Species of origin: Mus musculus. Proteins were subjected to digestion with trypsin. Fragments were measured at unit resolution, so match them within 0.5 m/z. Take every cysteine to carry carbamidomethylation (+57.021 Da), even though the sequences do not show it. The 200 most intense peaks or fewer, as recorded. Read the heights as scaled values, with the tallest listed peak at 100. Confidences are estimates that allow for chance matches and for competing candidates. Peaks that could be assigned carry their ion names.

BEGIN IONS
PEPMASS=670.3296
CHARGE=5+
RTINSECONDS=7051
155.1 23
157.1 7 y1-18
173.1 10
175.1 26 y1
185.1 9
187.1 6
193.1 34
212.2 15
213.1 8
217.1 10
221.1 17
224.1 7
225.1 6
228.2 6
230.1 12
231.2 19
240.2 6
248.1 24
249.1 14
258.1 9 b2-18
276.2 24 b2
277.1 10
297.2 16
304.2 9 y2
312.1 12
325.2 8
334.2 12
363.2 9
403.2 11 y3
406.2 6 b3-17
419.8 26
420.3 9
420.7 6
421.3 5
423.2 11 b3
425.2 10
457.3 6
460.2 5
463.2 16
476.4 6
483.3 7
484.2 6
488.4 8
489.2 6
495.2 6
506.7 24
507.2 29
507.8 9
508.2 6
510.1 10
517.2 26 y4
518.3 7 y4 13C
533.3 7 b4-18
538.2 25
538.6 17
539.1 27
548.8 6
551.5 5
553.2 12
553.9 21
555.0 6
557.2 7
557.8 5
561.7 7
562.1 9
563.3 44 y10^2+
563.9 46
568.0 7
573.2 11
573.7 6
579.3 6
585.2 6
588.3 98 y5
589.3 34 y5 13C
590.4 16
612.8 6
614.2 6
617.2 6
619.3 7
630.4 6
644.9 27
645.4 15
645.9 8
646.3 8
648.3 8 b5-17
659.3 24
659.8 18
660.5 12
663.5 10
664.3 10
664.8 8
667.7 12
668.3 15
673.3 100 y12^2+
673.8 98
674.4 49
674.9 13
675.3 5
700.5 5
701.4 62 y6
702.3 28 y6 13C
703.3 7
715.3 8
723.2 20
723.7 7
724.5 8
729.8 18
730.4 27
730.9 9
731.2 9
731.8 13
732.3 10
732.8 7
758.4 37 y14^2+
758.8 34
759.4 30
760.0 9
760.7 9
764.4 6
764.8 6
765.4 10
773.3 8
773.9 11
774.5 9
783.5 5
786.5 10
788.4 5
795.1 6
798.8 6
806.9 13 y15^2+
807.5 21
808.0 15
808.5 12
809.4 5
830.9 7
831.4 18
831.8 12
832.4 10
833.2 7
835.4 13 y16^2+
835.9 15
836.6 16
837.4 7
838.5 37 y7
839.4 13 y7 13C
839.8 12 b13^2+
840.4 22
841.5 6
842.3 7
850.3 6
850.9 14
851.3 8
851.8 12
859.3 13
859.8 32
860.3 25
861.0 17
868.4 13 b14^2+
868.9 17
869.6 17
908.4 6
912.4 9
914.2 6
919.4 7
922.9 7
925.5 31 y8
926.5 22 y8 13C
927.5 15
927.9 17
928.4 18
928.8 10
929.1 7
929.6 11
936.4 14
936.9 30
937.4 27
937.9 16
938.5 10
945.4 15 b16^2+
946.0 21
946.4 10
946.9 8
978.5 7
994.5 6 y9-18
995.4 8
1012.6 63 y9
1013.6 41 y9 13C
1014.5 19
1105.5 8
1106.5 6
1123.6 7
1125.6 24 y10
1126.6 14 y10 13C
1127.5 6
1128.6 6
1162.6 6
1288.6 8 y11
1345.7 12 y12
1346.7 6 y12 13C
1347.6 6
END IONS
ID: QFFKNWRDPDQTDGPGLGYLSSHIANVER, probability 99%
Modifications: none | Molecular formula: C149H219N43O46 | Monoisotopic mass: 3346.6119 Da | Precursor error: -0.1 ppm | Intensity explained: 30% | Cleavages seen: 18 of 28 | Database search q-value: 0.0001 | Species: Mus musculus | Precursor neutral mass: 3346.612 Da | Order not fixed by the main ion series: Q1-F2, K4-D13